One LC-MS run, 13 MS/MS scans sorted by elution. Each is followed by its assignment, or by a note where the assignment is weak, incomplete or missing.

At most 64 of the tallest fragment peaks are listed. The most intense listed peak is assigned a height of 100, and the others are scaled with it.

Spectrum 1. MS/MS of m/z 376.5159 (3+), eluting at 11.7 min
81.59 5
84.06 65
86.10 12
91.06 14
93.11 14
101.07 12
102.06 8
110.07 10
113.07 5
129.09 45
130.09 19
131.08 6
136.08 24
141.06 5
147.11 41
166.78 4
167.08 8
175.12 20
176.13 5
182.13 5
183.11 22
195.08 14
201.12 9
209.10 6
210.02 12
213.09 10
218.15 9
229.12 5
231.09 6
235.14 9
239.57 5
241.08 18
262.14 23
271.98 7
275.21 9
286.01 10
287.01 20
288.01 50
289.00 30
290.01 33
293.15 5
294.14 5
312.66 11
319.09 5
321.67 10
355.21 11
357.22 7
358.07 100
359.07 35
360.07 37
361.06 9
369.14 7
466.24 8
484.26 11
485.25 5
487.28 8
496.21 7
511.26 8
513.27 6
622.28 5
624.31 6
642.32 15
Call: EEQVGTEHAK (confident, 99%)
Peak assignments: 147.11 is y1 | 218.15 is y2 | 355.21 is y3 | 484.26 is y4 | 293.15 is y5(2+) | 642.32 is y6 | 321.67 is y6(2+) | 130.09 is y1-NH3 | 201.12 is y2-NH3 | 466.24 is y4-H2O | 624.31 is y6-H2O | 312.66 is y6-H2O(2+) | 241.08 is b2-H2O | 369.14 is b3-H2O | 102.06 is a1 | 231.09 is a2 | 101.07 is immonium Q | 110.07 is immonium H

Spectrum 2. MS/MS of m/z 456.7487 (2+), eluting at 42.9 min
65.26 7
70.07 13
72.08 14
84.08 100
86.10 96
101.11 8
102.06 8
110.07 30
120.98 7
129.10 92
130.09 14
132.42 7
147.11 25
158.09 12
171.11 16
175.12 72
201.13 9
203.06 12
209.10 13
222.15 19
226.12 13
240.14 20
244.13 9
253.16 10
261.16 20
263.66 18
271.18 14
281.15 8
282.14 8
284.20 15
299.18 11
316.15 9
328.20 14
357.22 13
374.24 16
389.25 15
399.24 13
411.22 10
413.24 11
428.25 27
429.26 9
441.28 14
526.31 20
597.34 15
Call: SDLAHLTR (confident, 99%)
Peak assignments: 175.12 is y1 | 389.25 is y3 | 526.31 is y4 | 263.66 is y4(2+) | 597.34 is y5 | 299.18 is y5(2+) | 413.24 is y7(2+) | 203.06 is b2 | 316.15 is b3 | 158.09 is y1-NH3 | 86.10 is immonium L/I | 110.07 is immonium H

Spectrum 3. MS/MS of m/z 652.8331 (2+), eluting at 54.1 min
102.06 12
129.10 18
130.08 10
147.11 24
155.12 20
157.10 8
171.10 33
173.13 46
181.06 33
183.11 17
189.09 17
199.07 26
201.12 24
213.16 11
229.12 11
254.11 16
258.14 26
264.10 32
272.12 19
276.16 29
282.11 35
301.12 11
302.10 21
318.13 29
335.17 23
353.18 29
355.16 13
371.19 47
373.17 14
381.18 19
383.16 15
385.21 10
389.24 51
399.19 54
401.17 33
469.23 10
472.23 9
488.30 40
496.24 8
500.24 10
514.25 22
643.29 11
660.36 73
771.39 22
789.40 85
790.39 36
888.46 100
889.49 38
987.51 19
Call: ESTVVEGDVLEK (confident, 99%)
Peak assignments: 147.11 is y1 | 276.16 is y2 | 389.24 is y3 | 488.30 is y4 | 660.36 is y6 | 789.40 is y7 | 888.46 is y8 | 318.13 is b3 | 129.10 is y1-H2O | 130.08 is y1-NH3 | 258.14 is y2-H2O | 771.39 is y7-H2O | 199.07 is b2-H2O | 399.19 is b4-H2O | 102.06 is a1 | 189.09 is a2 | 173.13 is internal-TV-CO | 183.11 is internal-TV-H2O | 201.12 is internal-TV | 213.16 is internal-VL | 229.12 is internal-VE | 272.12 is internal-GDV | 302.10 is internal-EGD | 401.17 is internal-VEGD

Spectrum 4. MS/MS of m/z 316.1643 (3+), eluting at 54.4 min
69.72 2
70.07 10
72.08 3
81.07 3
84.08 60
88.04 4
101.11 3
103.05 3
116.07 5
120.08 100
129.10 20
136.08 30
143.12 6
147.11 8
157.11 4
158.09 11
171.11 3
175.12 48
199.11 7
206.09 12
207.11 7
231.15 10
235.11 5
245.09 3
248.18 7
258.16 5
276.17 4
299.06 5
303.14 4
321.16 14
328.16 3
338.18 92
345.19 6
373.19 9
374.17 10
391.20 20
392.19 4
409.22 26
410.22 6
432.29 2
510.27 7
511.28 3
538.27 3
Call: KFDFAYR (confident, 99%)
Peak assignments: 175.12 is y1 | 338.18 is y2 | 409.22 is y3 | 276.17 is b2 | 391.20 is b3 | 538.27 is b4 | 157.11 is y1-H2O | 158.09 is y1-NH3 | 321.16 is y2-NH3 | 392.19 is y3-NH3 | 258.16 is b2-H2O | 373.19 is b3-H2O | 374.17 is b3-NH3 | 101.11 is a1 | 248.18 is a2 | 235.11 is internal-AY | 84.08 is immonium K-NH3 | 88.04 is immonium D | 120.08 is immonium F | 136.08 is immonium Y

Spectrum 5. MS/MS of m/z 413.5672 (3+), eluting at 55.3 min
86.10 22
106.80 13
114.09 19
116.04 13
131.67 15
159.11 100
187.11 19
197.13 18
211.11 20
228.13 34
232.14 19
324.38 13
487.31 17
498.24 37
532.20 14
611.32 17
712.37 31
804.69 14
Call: SVVQLTIHEGR (confident, 99%)
Peak assignments: 232.14 is y2 | 498.24 is y4 | 611.32 is y5 | 712.37 is y6 | 187.11 is b2 | 159.11 is a2 | 228.13 is internal-VQ | 86.10 is immonium L/I

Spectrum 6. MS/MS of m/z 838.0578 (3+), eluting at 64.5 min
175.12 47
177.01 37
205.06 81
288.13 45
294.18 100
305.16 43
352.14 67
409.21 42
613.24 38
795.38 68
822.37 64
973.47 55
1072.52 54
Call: M(ox)GFEVEASHHEVAVGQHEIDFK (fairly confident, 90%)
Peak assignments: 294.18 is y2 | 409.21 is y3 | 973.47 is y8 | 1072.52 is y9 | 205.06 is b2 | 352.14 is b3

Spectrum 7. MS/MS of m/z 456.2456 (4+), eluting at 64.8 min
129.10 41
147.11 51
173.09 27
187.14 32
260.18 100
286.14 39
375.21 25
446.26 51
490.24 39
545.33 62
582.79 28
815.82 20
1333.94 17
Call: TLHSGQHFAQGIVADLK (fairly confident, 90%)
Peak assignments: 147.11 is y1 | 446.26 is y4 | 545.33 is y5 | 490.24 is b9(2+) | 582.79 is b11(2+) | 129.10 is y1-H2O | 187.14 is a2 | 286.14 is internal-VAD

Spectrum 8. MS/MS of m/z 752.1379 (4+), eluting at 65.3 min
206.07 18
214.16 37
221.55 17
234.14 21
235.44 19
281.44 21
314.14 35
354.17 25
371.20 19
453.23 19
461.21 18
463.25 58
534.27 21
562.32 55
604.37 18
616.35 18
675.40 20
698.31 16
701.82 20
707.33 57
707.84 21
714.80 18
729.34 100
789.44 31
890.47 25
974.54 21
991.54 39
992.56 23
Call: QIEVVDKDNKSETAEAASVTTNLVTQSK (fairly confident, 90%)
Peak assignments: 234.14 is y2 | 463.25 is y4 | 562.32 is y5 | 675.40 is y6 | 789.44 is y7 | 991.54 is y9 | 371.20 is b3 | 354.17 is b3-NH3 | 453.23 is b4-NH3 | 214.16 is a2

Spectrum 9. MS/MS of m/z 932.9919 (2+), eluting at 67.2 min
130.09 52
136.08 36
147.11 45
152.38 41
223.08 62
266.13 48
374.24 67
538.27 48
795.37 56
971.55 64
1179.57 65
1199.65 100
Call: AEVTHQEVVDAIQAAGVK (fairly confident, 90%)
Peak assignments: 147.11 is y1 | 374.24 is y4 | 971.55 is y10 | 1199.65 is y12 | 538.27 is b5 | 795.37 is b7 | 1179.57 is b11 | 130.09 is y1-NH3

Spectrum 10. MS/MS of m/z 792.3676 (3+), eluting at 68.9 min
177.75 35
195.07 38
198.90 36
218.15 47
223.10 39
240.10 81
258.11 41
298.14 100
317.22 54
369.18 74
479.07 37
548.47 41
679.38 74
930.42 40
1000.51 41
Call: EQPAEATTTEETSSSFFSQVAK (tentative, 60%)
Peak assignments: 218.15 is y2 | 317.22 is y3 | 679.38 is y6 | 1000.51 is y9 | 258.11 is b2 | 240.10 is b2-H2O | 298.14 is internal-PAE

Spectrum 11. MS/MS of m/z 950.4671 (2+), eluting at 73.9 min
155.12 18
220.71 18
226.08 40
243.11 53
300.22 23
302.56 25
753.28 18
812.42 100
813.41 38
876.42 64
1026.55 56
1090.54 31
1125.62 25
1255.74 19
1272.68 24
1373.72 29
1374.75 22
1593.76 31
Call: NQGYTFVTIPEM(ox)LNTR (tentative, 60%)
Peak assignments: 876.42 is y7 | 1090.54 is y9 | 243.11 is b2 | 812.42 is y7-CH4SO | 1026.55 is y9-CH4SO | 1125.62 is y10-CH4SO | 226.08 is b2-NH3

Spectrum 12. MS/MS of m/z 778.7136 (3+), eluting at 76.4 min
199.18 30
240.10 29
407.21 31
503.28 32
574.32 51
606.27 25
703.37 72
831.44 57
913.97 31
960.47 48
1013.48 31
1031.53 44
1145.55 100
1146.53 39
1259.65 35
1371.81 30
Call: SSQEAAELM(ox)LLNAEQEATNLR (fairly confident, 90%)
Peak assignments: 574.32 is y5 | 703.37 is y6 | 831.44 is y7 | 960.47 is y8 | 1031.53 is y9 | 1145.55 is y10 | 407.21 is y7-H2O(2+)

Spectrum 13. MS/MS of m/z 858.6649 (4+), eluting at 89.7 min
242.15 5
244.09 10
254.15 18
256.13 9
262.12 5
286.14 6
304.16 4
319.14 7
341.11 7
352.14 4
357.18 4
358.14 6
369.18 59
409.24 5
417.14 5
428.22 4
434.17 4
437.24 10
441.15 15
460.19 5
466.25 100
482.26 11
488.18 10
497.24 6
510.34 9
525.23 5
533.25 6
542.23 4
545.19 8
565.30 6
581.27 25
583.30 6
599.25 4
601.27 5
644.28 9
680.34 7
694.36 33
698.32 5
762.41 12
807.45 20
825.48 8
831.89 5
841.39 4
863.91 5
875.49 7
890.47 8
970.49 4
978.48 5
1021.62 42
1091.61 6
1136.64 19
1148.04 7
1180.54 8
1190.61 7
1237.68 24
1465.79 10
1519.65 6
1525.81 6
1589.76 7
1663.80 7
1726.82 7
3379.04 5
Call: ALQDNFGVVEGLM(ox)TTIHAYTGDQM(ox)ILDGPHR (tentative, 60%)
Peak assignments: 409.24 is y3 | 466.25 is y4 | 694.36 is y6 | 807.45 is y7 | 1589.76 is y14 | 1726.82 is y15 | 863.91 is y15(2+) | 428.22 is b4 | 1180.54 is y10-NH3 | 1190.61 is y11-CH4SO | 525.23 is b5-NH3 | 358.14 is internal-QDN | 434.17 is internal-DNFG

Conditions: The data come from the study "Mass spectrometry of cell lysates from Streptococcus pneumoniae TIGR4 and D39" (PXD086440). The study's record names Streptococcus pneumoniae TIGR4 and Streptococcus pneumoniae D39. Conditions of this sample: strain: TIGR4; genotype: wild type; material: cell lysate; extract: size-exclusion fractions 4-5, >10 kDa, SDS-PAGE band. Protease used: trypsin. For these measurements the instrument was Q Exactive HF.